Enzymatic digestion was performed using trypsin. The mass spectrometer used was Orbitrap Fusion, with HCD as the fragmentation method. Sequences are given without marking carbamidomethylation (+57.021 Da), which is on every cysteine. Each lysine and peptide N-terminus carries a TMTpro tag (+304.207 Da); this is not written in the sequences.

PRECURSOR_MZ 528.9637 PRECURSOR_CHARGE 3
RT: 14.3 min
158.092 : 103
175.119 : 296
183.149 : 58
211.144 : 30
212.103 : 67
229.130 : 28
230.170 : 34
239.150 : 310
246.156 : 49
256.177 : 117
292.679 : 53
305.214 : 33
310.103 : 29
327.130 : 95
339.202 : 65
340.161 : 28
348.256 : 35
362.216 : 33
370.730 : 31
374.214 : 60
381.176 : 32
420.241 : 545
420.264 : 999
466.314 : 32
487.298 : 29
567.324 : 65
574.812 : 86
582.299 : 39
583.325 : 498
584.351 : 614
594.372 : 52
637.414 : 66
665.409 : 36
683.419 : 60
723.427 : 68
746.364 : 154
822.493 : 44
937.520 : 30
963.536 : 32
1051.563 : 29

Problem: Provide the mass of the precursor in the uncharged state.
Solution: It is 1583.869 Da, since (m/z − 1.00728) × 3 gives that value.

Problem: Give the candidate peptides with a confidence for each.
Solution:
* DPNDVRPIQAR (confident, 99%)

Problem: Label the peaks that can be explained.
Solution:
158.092,y1-17
175.119,y1
183.149,int. PI-28
211.144,int. PI
212.103,int. PN
229.130,y2-17
246.156,y2
256.177,int. VR
292.679,y5^2
305.214,intact tag
327.130,int. PND
339.202,int. PIQ
362.216,y6-17^2
370.730,y6^2
374.214,y3
420.241,b1
420.264,y7^2
466.314,int. VRPI
487.298,y4
567.324,y5-17
574.812,y10-17^2
582.299,int. PNDVR
583.325,y10^2
584.351,y5
723.427,y6-17
746.364,b4
822.493,y7-17
937.520,y8-17
1051.563,y9-17